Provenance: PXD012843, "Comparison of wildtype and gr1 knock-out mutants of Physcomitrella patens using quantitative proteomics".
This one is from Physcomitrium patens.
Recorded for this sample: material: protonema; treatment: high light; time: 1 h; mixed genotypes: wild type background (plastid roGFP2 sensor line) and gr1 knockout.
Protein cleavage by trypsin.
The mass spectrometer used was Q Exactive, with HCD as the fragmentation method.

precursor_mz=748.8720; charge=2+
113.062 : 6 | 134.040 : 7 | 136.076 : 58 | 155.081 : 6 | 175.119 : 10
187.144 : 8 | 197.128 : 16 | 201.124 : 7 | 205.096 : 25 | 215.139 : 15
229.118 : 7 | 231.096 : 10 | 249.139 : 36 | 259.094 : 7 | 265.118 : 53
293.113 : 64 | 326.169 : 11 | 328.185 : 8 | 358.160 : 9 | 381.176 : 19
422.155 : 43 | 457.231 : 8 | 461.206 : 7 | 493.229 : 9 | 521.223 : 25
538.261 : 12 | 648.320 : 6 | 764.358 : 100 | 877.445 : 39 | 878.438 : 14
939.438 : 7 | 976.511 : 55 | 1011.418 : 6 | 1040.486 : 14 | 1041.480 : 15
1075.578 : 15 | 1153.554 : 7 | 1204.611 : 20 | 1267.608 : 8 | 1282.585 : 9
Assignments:
- 175.119: y1
- 538.261: y4
- 764.358: y6
- 877.445: y7
- 976.511: y8
- 1075.578: y9
- 1204.611: y10
- 293.113: b2
- 422.155: b3
- 521.223: b4
- 265.118: a2
- 493.229: a4
- 201.124: int(EV-CO)
- 229.118: int(EV)
- 231.096: int(EE-CO)
- 259.094: int(EE)
- 328.185: int(EVV)
- 358.160: int(EEV)
- 457.231: int(EEVV)
- 461.206: int(PEAY)
- 136.076: imm. Y
Match: YEEVVIPEAYER (confident, 99%)
Precursor mass error: +6.7 ppm; Matched intensity: 70%; Bond coverage: 7 of 11; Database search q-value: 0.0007; Protein: Glucose-6-phosphate 1-dehydrogenase (LOC112276726, A0A2K1IG21); Position in protein: 428-439; Observed mass: 1495.729 Da; Residues the ladder does not order: Y1-E2, P7-E8, A9-E11